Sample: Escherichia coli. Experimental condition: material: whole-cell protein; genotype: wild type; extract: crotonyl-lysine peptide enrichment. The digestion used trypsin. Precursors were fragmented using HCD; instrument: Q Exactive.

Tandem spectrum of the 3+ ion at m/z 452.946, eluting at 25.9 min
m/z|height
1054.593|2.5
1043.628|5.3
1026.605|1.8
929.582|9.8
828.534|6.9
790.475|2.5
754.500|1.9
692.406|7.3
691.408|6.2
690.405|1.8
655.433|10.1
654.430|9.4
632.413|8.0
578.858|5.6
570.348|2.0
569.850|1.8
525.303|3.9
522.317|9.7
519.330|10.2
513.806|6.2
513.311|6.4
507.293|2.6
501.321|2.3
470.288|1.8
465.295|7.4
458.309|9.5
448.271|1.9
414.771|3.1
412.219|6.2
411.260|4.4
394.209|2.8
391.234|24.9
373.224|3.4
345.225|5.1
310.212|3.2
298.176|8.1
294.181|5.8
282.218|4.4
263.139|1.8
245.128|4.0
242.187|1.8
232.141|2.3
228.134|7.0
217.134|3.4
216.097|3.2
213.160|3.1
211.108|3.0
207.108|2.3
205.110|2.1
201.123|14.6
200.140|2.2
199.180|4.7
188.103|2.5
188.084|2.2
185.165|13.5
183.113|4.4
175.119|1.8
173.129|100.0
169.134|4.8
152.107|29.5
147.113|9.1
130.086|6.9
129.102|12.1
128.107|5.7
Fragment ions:
ion	m/z
y1	147.113
y2	294.181
y3	391.234
y4	519.330
y5	632.413
y6	828.534
y6++	414.771
y7	929.582
y7++	465.295
y8	1043.628
y8++	522.317
y9++	578.858
b2	201.123
y1-H2O	129.102
y1-NH3	130.086
y3-H2O	373.224
y4-H2O	501.321
y8-NH3	1026.605
y8-H2O++	513.311
y8-NH3++	513.806
y9-H2O++	569.850
y9-NH3++	570.348
b2-H2O	183.113
a2	173.129
int NT-CO	188.103
int IN-CO	200.140
int NT	216.097
int PF-CO	217.134
int IN	228.134
int IK	242.187
int PF	245.128
int K[+68.0262]I-CO	282.218
int TK[+68.0262]	298.176
int K[+68.0262]I	310.212
int NTK[+68.0262]-H2O	394.209
int TK[+68.0262]I	411.260
int NTK[+68.0262]	412.219
int INTK[+68.0262]	525.303
Matches: {"SLINTK[+68.0262]IKPFK": "99%"}
Calculated monoisotopic mass: 1355.8177 Da | Share of listed intensity explained: 70% | Cleavages seen: 9 of 10 | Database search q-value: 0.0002 | Taxon: Escherichia coli | Observed mass: 1355.816 Da | Residues the ladder does not order: S1-L2